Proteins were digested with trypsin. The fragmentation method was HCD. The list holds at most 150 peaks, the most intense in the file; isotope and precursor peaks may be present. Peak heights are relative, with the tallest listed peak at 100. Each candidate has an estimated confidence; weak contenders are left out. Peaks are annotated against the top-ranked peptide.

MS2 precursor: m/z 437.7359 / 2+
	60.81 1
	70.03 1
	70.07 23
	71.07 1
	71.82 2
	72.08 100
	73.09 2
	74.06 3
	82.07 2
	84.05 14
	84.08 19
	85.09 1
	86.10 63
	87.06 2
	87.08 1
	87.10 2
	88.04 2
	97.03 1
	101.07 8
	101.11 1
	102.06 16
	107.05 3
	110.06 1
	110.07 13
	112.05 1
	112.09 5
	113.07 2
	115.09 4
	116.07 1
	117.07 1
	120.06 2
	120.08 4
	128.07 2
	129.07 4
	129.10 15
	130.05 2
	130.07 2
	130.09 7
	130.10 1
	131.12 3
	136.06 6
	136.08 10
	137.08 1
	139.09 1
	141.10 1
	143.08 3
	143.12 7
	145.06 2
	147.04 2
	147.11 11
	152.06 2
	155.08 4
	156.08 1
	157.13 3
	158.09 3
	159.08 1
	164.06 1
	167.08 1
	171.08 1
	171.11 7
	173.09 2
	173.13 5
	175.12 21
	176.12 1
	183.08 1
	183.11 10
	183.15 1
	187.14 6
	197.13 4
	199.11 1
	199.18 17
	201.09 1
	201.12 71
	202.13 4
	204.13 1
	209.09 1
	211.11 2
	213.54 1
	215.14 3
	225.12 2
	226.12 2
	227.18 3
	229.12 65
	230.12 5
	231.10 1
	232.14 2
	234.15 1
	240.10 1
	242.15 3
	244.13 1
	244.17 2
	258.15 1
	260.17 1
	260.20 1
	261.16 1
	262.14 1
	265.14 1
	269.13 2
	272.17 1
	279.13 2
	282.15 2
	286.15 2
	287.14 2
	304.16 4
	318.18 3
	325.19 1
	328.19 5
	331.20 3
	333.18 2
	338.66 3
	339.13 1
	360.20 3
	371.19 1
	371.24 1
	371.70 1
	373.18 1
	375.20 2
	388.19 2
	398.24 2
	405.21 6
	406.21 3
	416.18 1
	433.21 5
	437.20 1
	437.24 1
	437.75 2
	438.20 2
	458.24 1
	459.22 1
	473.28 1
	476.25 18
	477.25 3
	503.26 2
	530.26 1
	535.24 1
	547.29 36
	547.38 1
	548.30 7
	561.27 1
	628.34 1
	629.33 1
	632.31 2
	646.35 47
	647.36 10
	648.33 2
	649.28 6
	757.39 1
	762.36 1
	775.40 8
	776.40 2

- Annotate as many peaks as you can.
  y1 +R 175.12; y2 +E 304.16; y3 +T 405.21; y4 +A 476.25; y5 +A 547.29; y6 +V 646.35; y7 +E 775.40; b2 +VE 229.12; b3 +V 328.19; y1-NH3 158.09; y2-H2O 286.15; y2-NH3 287.14; y3-NH3 388.19; y4-H2O 458.24; y4-NH3 459.22; y5-NH3 530.26; y5-H2O++ 265.14; y6-H2O 628.34; y6-NH3 629.33; y7-H2O 757.39; b2-H2O 211.11; a2 201.12; internal-AA-CO 115.09; internal-AA 143.08; internal-VA-CO 143.12; internal-AT-H2O 155.08; internal-VA 171.11; internal-AT 173.09; internal-AAT-H2O 226.12; internal-TE 231.10; internal-VAA 242.15; internal-AAT 244.13; internal-EVAA 371.19; imm. V 72.08; imm. T 74.06; imm. E-H2O 84.05; imm. E 102.06; imm. R-NH3 112.09; imm. V M+1 73.09; y1 M+1 176.12; a2 M+1 202.13; b2 M+1 230.12; y4 M+1 477.25; y6 M+1 647.36; y7 M+1 776.40

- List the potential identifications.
  1) VEVAATER, near certain, 99%
Likely co-fragmented peptide: LLTDDGNK, charge 2, m/z 438.23; its peaks: y1 147.11; b2 227.18; y2 261.16; y3 318.18; y4 433.21; y6 649.28; y7 762.36